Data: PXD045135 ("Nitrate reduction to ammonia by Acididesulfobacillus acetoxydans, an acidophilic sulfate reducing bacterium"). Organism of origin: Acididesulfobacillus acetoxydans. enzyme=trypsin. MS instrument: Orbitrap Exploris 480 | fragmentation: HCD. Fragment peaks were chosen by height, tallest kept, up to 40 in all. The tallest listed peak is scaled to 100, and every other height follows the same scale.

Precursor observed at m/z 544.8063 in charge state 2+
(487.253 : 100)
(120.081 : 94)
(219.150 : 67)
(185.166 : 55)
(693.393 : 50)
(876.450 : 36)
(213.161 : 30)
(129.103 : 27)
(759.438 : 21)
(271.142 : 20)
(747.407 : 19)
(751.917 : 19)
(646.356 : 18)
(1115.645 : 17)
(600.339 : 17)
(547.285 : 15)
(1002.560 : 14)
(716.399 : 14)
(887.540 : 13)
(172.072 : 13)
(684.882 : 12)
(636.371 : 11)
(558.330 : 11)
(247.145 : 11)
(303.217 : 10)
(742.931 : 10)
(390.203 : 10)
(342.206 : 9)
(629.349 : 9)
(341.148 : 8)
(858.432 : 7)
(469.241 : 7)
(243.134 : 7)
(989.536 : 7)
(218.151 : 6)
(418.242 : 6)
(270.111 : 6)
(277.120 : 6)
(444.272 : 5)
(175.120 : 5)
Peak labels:
- y5, 487.253
- immonium F, 120.081
- a2, 185.166
- y8, 876.450
- b2, 213.161
- y1-H2O, 129.103
- y7, 747.407
- y6, 600.339
- y4, 390.203
- b3, 342.206
- int(PGDA), 341.148
- y5-H2O, 469.241
- int(LE), 243.134
- y9, 989.536
- y2, 218.151
- int(PGD), 270.111
- int(EF), 277.120
Call: VLEFIPGDAK
Match confidence: near certain
PTMs: none
Monoisotopic mass: 1087.5914 Da
Mass error: +6.1 ppm
Bond coverage: 7 of 9
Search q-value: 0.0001
Source protein: Electron transfer flavoprotein subunit alpha (DEACI_2542, A0A8S0WGG4)
Organism: Acididesulfobacillus acetoxydans
Stretches of unproven order: G7-D8, A9-K10
Likely interfering peptide: FVNGVLDKLVEDRK/3 at m/z 544.65, with b2 247.145, y2 303.217, y3 418.242, y4 547.285, y5 646.356, y6 759.438, y7 887.540, y8 1002.560, y9 1115.645